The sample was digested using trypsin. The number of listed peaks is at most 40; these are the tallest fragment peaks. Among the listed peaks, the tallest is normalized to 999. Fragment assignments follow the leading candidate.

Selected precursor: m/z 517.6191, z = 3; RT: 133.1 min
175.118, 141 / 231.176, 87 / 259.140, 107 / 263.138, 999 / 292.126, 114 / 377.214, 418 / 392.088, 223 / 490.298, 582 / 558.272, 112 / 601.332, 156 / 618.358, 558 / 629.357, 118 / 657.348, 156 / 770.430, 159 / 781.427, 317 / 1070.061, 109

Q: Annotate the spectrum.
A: 175.118 -> y1 +R | 377.214 -> y3 +TT | 490.298 -> y4 +I | 618.358 -> y5 +Q | 781.427 -> y6 +Y | 657.348 -> b6 | 770.430 -> b7 +L | 259.140 -> y2-NH3 | 601.332 -> y5-NH3

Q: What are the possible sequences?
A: VDLSEILYQITTR 0.99

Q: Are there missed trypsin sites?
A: Zero missed sites.